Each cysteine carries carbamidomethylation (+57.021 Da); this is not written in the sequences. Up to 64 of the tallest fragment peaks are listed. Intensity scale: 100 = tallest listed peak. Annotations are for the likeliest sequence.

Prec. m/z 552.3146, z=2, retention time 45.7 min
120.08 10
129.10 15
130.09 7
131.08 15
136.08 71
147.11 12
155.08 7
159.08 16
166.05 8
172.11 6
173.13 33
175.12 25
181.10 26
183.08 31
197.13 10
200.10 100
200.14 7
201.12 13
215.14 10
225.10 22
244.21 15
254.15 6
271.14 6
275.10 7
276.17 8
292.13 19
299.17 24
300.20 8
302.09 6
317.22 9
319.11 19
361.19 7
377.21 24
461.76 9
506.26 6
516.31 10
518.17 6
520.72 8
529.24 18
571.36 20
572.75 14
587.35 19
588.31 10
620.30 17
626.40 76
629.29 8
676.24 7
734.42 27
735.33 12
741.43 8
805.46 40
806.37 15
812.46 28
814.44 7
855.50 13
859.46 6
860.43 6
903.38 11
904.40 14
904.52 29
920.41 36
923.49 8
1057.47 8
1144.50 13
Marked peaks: {"120.08": "F immonium", "129.10": "y1-H2O", "130.09": "y1-NH3", "147.11": "y1", "172.11": "a2", "183.08": "b2-NH3", "200.10": "b2", "200.14": "y2-H2O", "201.12": "y2-NH3", "271.14": "int(AAQ)", "299.17": "b3", "317.22": "y3", "361.19": "int(AFAA)", "516.31": "y5", "587.35": "y6", "588.31": "b6", "734.42": "y7", "805.46": "y8", "904.52": "y9"}
Peptide: AQVAFAAQVAK
Probability: 0.99
Modified residues: none; Molecular formula: C50H82N14O14; Calculated monoisotopic mass: 1102.6135 Da; Error: +1.0 ppm; Intensity explained: 34%; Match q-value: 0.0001; Observed mass: 1102.615 Da

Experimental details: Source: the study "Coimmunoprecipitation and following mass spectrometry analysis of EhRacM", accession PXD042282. The origin of the sample is Entamoeba histolytica HM-1:IMSS. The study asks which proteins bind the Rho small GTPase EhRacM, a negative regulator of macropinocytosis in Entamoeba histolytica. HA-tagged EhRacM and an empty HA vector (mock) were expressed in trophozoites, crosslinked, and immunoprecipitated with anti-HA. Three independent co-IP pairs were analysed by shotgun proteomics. Sample conditions: strain: HM-1:IMSS; material: trophozoites; genotype: empty vector (pEhEx-HA mock); treatment: DSP crosslinking; medium: BIS medium; extract: anti-HA co-immunoprecipitation eluate. Enzyme used for proteolysis: trypsin. Tandem mass spectra were obtained on Orbitrap Fusion Lumos.